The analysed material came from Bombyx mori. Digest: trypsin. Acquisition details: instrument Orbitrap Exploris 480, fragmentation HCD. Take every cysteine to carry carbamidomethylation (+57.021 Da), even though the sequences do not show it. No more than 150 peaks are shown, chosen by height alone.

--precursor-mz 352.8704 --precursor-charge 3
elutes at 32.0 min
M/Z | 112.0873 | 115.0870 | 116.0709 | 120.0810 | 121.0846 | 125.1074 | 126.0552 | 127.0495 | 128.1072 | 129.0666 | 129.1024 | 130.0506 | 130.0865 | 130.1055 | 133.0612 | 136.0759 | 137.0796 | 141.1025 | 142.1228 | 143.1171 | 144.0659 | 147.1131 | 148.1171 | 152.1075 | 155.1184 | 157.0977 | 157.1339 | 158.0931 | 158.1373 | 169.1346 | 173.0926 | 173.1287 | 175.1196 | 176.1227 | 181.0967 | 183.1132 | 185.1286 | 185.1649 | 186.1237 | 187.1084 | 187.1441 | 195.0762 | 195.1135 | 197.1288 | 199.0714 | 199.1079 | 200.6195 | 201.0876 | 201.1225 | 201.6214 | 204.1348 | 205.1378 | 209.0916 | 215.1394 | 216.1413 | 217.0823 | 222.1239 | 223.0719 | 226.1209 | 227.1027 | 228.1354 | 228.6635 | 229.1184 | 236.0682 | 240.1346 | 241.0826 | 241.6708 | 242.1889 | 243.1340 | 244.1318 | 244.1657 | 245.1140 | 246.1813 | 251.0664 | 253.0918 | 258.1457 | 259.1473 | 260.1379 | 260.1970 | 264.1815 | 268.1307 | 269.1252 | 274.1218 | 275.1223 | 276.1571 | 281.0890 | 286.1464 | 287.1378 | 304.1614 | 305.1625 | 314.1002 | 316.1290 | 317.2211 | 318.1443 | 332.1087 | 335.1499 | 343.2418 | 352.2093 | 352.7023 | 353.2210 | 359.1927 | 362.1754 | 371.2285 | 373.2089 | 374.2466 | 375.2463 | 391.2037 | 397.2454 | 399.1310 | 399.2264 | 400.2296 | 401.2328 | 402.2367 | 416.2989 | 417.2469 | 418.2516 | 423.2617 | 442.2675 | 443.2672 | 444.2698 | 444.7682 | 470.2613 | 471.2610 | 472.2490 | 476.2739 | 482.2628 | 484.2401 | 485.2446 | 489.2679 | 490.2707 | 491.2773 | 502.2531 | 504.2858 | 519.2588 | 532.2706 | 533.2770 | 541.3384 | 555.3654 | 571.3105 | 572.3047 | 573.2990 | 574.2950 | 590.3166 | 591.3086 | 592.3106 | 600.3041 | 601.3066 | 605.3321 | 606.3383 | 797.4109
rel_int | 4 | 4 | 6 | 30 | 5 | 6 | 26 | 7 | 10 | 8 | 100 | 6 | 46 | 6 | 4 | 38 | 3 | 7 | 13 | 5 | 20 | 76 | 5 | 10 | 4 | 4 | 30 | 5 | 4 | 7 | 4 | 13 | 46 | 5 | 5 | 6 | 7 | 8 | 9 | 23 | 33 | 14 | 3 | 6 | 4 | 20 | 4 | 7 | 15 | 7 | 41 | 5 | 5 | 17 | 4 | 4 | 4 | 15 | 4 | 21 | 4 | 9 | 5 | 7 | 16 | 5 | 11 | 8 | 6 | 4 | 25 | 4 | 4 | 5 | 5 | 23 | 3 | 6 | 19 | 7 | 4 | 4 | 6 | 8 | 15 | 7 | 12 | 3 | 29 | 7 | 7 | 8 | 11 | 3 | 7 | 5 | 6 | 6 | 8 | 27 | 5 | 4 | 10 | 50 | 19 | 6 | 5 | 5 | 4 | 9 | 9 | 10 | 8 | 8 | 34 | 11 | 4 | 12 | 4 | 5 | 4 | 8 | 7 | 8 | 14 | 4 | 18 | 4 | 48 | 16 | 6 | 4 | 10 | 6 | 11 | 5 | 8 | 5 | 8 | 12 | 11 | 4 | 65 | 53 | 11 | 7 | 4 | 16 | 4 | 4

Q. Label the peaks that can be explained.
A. 129.10 (y1-18); 130.09 (y1-17); 130.11 (y1-18 M+1); 147.11 (y1); 148.12 (y1 M+1); 187.11 (y3^2); 242.19 (b2); 258.15 (y2-18); 259.15 (y2-18 M+1); 276.16 (y2); 343.24 (a3); 371.23 (b3); 373.21 (y3); 472.25 (y8^2); 484.24 (y4-18); 485.24 (y4-18 M+1); 502.25 (y4); 573.30 (y5); 797.41 (y7-18)

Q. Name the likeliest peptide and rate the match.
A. IKELAEPEK
Confidence: 99%
Also possible: none

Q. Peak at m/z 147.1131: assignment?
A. For m/z 147.1131, the assignment is y1: the last residue (K), charge 1+.

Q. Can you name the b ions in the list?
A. b2 and b3.